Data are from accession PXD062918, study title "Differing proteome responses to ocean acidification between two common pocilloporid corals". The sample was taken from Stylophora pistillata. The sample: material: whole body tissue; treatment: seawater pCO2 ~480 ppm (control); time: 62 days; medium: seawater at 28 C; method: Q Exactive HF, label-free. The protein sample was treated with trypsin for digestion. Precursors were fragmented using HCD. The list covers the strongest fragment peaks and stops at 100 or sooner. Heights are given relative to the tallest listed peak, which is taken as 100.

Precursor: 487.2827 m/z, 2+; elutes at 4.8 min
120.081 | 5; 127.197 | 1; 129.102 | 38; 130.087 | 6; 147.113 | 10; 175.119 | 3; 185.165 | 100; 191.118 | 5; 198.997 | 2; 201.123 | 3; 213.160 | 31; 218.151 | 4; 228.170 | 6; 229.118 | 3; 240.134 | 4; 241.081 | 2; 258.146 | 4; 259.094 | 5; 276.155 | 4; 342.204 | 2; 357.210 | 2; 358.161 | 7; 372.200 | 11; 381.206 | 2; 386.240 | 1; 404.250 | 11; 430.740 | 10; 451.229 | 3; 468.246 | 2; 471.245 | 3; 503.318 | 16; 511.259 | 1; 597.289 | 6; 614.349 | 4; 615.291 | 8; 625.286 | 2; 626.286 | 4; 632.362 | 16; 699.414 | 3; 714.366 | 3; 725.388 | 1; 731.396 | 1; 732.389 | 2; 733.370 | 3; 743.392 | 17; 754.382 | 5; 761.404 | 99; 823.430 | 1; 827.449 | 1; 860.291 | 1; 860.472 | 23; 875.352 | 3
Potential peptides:
1. LVEEVKEK (prob. 0.99)
PTMs: none | Chemical formula: C43H76N10O15 | Error: +1.7 ppm | Bonds covered: 7 of 7 | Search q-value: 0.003 | Protein match: 10-formyltetrahydrofolate dehydrogenase (aldh1l1, A0A2B4S6Y0) | Residues the ladder does not order: none
Assignments:
a2: 185.165
y6: 761.404
y1-H2O: 129.102
b2: 213.160
y7: 860.472
y6-H2O: 743.392
y4: 503.318
y5: 632.362
y6-H2O++: 372.200
y3: 404.250
y1: 147.113
y7++: 430.740
VEE internal: 358.161
VK internal: 228.170
y1-NH3: 130.087
EE internal: 259.094
y2: 276.155
y2-H2O: 258.146
y5-H2O: 614.349
VE-CO internal: 201.123
VE internal: 229.118
b4: 471.245
y6++: 381.206
b3: 342.204
EE-H2O internal: 241.081
y3-H2O: 386.240
b7: 827.449